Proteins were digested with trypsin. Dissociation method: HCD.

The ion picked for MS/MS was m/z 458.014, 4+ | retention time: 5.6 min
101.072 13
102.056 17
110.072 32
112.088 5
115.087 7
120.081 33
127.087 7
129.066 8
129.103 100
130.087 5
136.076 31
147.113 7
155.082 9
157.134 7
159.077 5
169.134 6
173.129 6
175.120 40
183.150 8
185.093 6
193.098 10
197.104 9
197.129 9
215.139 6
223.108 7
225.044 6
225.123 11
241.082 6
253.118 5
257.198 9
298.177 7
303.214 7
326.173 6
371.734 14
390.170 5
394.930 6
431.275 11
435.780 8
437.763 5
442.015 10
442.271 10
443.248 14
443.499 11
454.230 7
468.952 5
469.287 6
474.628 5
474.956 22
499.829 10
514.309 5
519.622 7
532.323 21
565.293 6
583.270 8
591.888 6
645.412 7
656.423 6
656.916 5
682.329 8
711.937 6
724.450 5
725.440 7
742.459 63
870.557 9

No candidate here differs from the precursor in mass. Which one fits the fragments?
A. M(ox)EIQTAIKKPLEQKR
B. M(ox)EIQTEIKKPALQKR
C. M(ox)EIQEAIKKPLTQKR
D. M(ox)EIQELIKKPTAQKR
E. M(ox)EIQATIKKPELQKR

(C)
b and y ions with a match: 4 for A, 4 for B, 13 for C, 7 for D and 4 for E.

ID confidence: 99%
What each peak is: Imm-Q (101.072); Imm-E (102.056); Imm-R-NH3 (112.088); y1 (175.120); y2 (303.214); b3-CH4SO (326.173); y6^2 (371.734); b3 (390.170); y10^3 (394.930); y3 (431.275); y7^2 (435.780); p-CH4SO^4 (442.015); int(EAIK) (442.271); b4-CH4SO (454.230); y8^2 (499.829); y4-H2O (514.309); y4 (532.323); y10^2 (591.888); y5 (645.412); y12-NH3^2 (711.937); y6-H2O (724.450); y6-NH3 (725.440); y6 (742.459); y7 (870.557)